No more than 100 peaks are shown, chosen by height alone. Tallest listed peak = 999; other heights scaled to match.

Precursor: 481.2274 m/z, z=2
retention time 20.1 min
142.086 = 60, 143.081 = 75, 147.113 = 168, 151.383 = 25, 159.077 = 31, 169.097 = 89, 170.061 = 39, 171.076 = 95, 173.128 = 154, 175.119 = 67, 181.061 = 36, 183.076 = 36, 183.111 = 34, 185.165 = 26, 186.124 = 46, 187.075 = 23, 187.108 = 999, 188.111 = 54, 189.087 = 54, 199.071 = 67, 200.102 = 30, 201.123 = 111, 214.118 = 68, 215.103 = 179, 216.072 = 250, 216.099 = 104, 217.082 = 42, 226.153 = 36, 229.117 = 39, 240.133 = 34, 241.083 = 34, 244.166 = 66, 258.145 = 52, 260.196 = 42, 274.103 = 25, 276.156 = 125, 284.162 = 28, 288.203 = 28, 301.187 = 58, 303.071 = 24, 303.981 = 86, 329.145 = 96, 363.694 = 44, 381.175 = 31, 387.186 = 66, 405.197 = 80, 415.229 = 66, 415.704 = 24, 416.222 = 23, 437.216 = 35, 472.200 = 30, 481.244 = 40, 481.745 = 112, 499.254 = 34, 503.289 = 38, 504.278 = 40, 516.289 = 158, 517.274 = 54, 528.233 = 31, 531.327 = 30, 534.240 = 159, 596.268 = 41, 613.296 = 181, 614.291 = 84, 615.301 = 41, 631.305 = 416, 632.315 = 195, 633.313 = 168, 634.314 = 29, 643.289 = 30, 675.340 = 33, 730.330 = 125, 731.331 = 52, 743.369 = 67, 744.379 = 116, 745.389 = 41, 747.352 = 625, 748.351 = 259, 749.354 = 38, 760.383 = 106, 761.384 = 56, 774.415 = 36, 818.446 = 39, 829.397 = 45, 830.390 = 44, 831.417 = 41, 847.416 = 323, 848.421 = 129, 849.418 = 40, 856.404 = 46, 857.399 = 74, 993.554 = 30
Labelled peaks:
147.113 y(1)+ +K
276.156 y(2)+ +E
405.197 y(3)+ +E
534.240 y(4)+ +E
747.352 y(6)+ +NV
215.103 b(2)+ +DV
329.145 b(3)+ +N
258.145 y(2)-H2O+
387.186 y(3)-H2O+
615.301 y(5)-H2O+
730.330 y(6)-NH3+
829.397 y(7)-NH3+
187.108 a(2)+
472.200 int NVEE
188.111 a(2)+ iso1
731.331 y(6)-NH3+ iso1
748.351 y(6)+ iso1
749.354 y(6)+ iso2
Best candidate: DVNVEEEK
Certainty: 99%
PTMs: none | Intensity explained: 38% | Bonds covered: 6 of 7 | Source protein: Cytochrome b-245 chaperone 1 (CYBC1, Q3SZM3) | Species: Bos taurus
Likely interfering peptide: ESLDTNGPK [z=2] - b(2)+ 217.082, y(2)+ 244.166, y(3)+ 301.187, y(4)+ 415.229, y(6)+ 631.305, y(8)+ 831.417

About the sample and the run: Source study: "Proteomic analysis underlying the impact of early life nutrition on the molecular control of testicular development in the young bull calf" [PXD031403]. Source species: Bos taurus. Conditions of this sample: material: testes parenchyma. The enzyme used for digestion was trypsin. Spectra were acquired by HCD fragmentation; the instrument was Q Exactive.